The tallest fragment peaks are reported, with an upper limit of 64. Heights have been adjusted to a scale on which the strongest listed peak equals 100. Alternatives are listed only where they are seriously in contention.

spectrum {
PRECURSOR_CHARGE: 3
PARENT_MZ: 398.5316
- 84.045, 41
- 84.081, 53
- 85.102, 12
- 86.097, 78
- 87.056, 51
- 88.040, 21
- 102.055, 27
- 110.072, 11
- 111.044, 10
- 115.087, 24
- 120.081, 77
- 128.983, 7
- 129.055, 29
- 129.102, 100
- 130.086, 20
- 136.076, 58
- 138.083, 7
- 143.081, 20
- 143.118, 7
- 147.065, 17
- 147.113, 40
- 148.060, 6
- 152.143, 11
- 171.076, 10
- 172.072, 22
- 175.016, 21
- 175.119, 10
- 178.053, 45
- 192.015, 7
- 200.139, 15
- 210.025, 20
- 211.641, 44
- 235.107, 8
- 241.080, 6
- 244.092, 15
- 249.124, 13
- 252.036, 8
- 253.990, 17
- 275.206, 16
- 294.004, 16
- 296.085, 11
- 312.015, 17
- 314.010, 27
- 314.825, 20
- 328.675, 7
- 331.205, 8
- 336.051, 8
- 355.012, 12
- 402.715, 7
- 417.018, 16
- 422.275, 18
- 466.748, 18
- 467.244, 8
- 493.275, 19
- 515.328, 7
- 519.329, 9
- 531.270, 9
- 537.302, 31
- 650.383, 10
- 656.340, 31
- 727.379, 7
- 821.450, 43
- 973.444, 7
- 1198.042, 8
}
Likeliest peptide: NEEGNIDFKK, firm, 99%
PTMs: none
Error: +0.5 ppm
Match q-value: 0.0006
Protein match: Asparagine--tRNA ligase (asnS, A0A1M5TF72)
Location: 183-192
Neutral mass: 1192.573 Da
Peak labels:
imm(E-H2O)	84.045
imm(K-NH3)	84.081
imm(L/I)	86.097
a(1)	87.056
imm(D)	88.040
imm(E)	102.055
imm(F)	120.081
y(1)-H2O	129.102
y(1)-NH3	130.086
y(1)	147.113
y(3)++	211.641
b(2)	244.092
y(2)	275.206
y(7)-NH3++	402.715
y(3)	422.275
y(8)-H2O++	466.748
y(9)-H2O++	531.270
y(4)	537.302
y(5)	650.383
y(7)	821.450

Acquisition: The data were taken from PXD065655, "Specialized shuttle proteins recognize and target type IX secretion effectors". The sample was sourced from Flavobacterium johnsoniae. Sample conditions: strain: CJ1827 (streptomycin-resistant derivative of ATCC 17061); material: cell lysate; medium: Casitone Yeast Extract (CYE); extract: anti-GFP co-immunoprecipitation after DSSO cross-linking. enzyme=trypsin. Measurements were performed with Q Exactive Plus as the instrument. Fragment m/z values are singly charged equivalents where a charge could be assigned, and as recorded otherwise.